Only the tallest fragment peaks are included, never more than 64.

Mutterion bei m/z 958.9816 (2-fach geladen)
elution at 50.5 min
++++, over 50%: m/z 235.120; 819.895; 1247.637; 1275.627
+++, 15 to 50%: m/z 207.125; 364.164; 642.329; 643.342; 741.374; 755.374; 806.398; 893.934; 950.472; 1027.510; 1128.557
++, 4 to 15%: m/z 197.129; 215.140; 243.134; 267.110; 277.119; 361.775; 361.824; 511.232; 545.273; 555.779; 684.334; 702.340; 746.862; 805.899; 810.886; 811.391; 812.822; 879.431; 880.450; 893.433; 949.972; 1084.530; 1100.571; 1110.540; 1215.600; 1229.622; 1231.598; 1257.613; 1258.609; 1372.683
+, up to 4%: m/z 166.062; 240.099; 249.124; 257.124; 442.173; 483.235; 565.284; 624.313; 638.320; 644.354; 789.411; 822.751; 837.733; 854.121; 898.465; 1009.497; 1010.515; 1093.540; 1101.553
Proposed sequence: ELESSRPVETFPHEFL
Chance of being right: 0.99
Chemical formula: C87H129N21O28; Calculated mass: 1915.9316 Da; Mass error: +8.9 ppm; Cleavages seen: 10 of 15; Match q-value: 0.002; Protein: PH domain-containing protein DDB_G0275795 (DDB_G0275795, Q1ZXL0); Position in protein: 570-585; Residues the ladder does not order: E1-L2, E3-R6, P7-V8
Peak identities:
PV internal 197.129
PH-CO internal 207.125
a2 215.140
PH internal 235.120
b2 243.134
TF internal 249.124
HE internal 267.110
EF internal 277.119
PHE internal 364.164
TFPH internal 483.235
FPHE internal 511.232
y4 545.273
b10-H2O++ 555.779
y5-H2O 624.313
b11++ 638.320
y5 642.329
b6-H2O 684.334
b6 702.340
b13-NH3++ 746.862
b13++ 755.374
b14-H2O++ 810.886
b14-NH3++ 811.391
b14++ 819.895
b8-H2O 880.450
b15++ 893.433
b15++ isotope 893.934
b8 898.465
p-H2O++ 949.972
p-NH3++ 950.472
b9-H2O 1009.497
b9 1027.510
b10-H2O 1110.540
b10 1128.557
y10 1215.600
a11 1247.637
b11-H2O 1257.613
b11-NH3 1258.609
b11 1275.627
b12 1372.683

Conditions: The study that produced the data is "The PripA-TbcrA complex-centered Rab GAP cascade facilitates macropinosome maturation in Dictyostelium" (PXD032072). The sample originates from Dictyostelium discoideum. The enzyme used for digestion was trypsin. The mass spectrometer used was Q Exactive, with HCD as the fragmentation method.